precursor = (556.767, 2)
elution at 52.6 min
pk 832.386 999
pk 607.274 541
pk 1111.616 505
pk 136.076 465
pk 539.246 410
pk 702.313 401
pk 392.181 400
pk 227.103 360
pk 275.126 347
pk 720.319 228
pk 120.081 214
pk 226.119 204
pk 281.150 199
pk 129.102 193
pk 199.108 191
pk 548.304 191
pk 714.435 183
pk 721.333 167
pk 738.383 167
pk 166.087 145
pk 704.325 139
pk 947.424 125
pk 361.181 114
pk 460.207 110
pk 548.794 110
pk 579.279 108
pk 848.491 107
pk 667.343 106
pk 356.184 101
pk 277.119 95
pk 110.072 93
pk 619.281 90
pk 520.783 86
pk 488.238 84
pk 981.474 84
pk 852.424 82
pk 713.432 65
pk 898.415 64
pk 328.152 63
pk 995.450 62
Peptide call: HHANFPQYV
Match confidence: 0.99
Alternatives: none
Elemental formula: C52H69N15O13; Calculated monoisotopic mass: 1111.5199 Da; Matched intensity: 48%; Bond coverage: 7 of 8; Protein's organism: Homo sapiens; Neutral mass: 1111.519 Da; Residues whose order the peaks leave open: A3-N4
Peak labels:
imm H: 110.072
imm F: 120.081
imm Y: 136.076
PQ internal: 226.119
b2: 275.126
y2: 281.150
b3-H2O: 328.152
y3-NH3: 392.181
b4: 460.207
y8 2+: 488.238
a5: 579.279
b5: 607.274
b6: 704.325
b7: 832.386
b8: 995.450

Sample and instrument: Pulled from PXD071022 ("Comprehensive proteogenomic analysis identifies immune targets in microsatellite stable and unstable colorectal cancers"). The sample analysed here came from Homo sapiens. Recorded for this sample: material: primary tumor tissue (colon); clinical group: colorectal adenocarcinoma; extract: HLA class I peptides (W6/32 immunoprecipitation). Enzyme: none (no digestion step). The peptides were measured on Orbitrap Ascend.